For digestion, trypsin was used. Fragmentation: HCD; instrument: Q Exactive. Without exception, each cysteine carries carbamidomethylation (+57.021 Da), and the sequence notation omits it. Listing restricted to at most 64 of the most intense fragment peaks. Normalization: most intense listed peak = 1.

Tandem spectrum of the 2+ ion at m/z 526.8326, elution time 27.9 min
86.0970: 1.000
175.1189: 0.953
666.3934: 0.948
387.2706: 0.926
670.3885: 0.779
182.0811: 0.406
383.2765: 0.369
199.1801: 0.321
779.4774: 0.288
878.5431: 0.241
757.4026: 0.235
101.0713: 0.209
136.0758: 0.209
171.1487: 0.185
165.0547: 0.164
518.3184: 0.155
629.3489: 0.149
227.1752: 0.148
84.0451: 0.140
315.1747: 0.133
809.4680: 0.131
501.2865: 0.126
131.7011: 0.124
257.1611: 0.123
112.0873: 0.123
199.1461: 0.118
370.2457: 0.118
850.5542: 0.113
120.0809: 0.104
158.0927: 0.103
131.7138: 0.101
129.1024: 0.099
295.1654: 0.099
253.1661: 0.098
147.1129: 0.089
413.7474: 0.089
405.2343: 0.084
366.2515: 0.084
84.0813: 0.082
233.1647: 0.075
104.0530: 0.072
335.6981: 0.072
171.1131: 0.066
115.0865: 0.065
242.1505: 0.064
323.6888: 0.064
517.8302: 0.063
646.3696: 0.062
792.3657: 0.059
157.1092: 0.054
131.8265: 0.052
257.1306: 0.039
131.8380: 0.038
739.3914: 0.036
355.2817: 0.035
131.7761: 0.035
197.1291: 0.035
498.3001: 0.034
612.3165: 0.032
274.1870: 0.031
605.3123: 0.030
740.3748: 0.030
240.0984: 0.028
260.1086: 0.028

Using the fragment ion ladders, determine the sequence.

Taking the precursor at m/z 526.8326 with its charge of 2+, we get a neutral mass of 1051.651 Da.

y fragments, read from the C-terminus, starting with one water and one proton (19.018):
y1 175.1189: +156.1011 = R
y2 274.1870: +99.0681 = V
y3 387.2706: +113.0836 = L/I
y? 670.3885: +283.1179 = a mass that would fit P + W
Beyond the last y ion, up to the whole peptide (MH+): 382.27 = a gap (residues unknown)

In the b series, reading runs from the N-terminus and begins at a proton (1.007):
b2 227.1752: +226.1679 = maybe L/I + L/I
b3 383.2765: +156.1013 = R
b? 666.3934: +283.1169 = a mass that would fit P + W
b? 779.4774: +113.0840 = L/I
b? 878.5431: +99.0657 = V
Last b ion to whole peptide (MH+, less water): 156.10 = R

Combined: <226.1679>R<283.1169>LVR. These steps give only the mass of each gap. L stands for leucine or isoleucine, which have the same mass.

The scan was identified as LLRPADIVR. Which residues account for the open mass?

226.1679 = LL (calculated 226.168)
283.1169 = PAD (calculated 283.117)
The peptide's calculated mass is 1051.650 Da.

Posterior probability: 0.90
Matched peaks: 86.0970 [Imm-L/I], 112.0873 [Imm-R-NH3], 157.1092 [y1-H2O], 158.0927 [y1-NH3], 175.1189 [y1], 199.1801 [a2], 227.1752 [b2], 257.1611 [y2-NH3], 274.1870 [y2], 335.6981 [y6++], 355.2817 [a3], 366.2515 [b3-NH3], 370.2457 [y3-NH3], 383.2765 [b3], 387.2706 [y3], 405.2343 [y7-NH3++], 413.7474 [y7++], 517.8302 [prec-H2O++], 518.3184 [prec-NH3++], 666.3934 [b6], 670.3885 [y6], 779.4774 [b7], 809.4680 [y7-NH3], 850.5542 [a8], 878.5431 [b8]